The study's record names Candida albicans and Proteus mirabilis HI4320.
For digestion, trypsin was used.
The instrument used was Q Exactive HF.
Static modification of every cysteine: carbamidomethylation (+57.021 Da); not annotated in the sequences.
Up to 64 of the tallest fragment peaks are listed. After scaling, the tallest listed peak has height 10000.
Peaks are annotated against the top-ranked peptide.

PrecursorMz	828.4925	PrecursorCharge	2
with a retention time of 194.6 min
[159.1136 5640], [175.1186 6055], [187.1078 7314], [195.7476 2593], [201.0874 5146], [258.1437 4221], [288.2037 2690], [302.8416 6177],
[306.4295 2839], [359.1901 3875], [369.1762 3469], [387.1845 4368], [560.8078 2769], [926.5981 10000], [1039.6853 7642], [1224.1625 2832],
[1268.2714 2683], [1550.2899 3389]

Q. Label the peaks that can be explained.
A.
175.12  y1
288.20  y2
926.60  y8
1039.69  y9
187.11  b2
258.14  b3
387.18  b4
369.18  b4-H2O
159.11  a2
359.19  a4
201.09  int(AE)

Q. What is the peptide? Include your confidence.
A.
* SVAEMVLGELLLLLR, 99%

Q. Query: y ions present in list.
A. y1, y2, y8 and y9.

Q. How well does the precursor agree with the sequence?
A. The mass error is +0.8 ppm, as the calculated m/z is 828.4919.

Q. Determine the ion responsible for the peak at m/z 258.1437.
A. The peak at m/z 258.1437 is the ion b3, which here means the first 3 residues (SVA), charge 1+.

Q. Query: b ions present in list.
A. b2, b3 and b4.